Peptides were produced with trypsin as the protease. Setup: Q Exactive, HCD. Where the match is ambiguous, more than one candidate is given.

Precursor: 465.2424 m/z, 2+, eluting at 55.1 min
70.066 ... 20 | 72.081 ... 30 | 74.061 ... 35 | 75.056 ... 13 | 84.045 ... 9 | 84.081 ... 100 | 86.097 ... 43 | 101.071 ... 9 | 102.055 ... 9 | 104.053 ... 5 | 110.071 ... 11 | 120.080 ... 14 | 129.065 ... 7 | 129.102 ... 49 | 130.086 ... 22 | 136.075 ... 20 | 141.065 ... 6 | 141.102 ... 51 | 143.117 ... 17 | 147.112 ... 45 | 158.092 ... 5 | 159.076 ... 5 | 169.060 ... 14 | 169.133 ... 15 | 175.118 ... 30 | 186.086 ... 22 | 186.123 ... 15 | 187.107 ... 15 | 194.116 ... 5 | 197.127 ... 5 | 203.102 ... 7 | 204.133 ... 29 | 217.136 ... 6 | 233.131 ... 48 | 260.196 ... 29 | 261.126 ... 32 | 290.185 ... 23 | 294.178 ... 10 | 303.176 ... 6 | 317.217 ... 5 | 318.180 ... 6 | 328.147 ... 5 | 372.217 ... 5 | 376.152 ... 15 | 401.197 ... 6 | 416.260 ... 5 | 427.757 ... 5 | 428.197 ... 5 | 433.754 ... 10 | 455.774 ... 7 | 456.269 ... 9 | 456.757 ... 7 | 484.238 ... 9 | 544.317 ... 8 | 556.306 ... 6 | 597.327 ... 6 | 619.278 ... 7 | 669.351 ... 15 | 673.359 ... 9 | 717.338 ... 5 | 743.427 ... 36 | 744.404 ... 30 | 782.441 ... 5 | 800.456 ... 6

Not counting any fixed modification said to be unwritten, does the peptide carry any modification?
No modifications to list.

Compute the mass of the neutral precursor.
M = (m/z − 1.00728) × 2 = 928.470 Da.

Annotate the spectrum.
175.12: y(1)
303.18: y(2)
416.26: y(3)
544.32: y(4)
673.36: y(5)
186.09: b(2)
169.06: b(2)-NH3
158.09: a(2)
84.05: imm. E-H2O
86.10: imm. L/I
101.07: imm. Q
102.06: imm. E

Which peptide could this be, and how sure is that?
GQAEQLQR
Certainty: confident, 99%
Not ruled out: -